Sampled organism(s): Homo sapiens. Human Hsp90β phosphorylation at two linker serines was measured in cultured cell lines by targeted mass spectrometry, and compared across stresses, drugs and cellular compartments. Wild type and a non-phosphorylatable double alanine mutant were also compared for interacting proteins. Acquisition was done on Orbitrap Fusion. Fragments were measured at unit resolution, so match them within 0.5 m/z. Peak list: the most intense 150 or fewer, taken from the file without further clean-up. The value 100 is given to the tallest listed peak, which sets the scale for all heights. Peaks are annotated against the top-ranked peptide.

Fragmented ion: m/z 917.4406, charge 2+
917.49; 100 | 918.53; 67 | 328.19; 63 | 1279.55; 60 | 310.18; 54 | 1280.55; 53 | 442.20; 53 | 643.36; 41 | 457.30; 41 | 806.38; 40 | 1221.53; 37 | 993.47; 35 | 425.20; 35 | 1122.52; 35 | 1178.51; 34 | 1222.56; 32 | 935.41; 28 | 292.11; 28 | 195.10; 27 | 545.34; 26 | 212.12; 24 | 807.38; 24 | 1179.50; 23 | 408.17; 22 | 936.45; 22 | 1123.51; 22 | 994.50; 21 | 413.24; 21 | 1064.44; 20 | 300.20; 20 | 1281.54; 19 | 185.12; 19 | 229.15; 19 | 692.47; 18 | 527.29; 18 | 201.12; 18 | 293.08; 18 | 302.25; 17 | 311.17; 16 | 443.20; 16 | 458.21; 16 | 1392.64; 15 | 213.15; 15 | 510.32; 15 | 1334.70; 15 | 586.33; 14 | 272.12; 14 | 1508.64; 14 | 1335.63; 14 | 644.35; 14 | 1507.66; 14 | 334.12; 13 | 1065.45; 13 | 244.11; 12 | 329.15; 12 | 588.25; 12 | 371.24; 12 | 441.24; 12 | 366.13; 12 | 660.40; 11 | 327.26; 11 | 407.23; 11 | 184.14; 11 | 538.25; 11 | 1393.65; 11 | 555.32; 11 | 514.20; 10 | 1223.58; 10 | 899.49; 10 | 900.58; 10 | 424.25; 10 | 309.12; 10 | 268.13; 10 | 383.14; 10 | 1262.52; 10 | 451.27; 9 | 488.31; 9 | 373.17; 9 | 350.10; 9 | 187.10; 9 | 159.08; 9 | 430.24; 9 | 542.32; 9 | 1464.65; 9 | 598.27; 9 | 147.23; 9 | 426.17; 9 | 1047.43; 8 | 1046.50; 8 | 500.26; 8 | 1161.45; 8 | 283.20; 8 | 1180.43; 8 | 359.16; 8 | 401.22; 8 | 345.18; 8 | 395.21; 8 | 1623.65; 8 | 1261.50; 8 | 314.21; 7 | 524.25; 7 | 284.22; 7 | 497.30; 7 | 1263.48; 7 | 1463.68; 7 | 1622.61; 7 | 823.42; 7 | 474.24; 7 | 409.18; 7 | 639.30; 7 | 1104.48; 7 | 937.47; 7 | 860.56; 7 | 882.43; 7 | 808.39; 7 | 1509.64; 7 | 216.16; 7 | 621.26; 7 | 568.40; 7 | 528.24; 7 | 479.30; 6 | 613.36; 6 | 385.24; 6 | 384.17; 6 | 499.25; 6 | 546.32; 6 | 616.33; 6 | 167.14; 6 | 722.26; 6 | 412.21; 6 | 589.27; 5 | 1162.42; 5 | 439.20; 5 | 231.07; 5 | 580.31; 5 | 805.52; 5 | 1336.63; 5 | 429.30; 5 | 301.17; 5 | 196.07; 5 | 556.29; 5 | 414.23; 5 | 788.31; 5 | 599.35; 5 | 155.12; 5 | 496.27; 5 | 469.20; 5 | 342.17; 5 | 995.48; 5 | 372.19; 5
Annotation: none
Best match: unknown
Observed mass: 1832.867 Da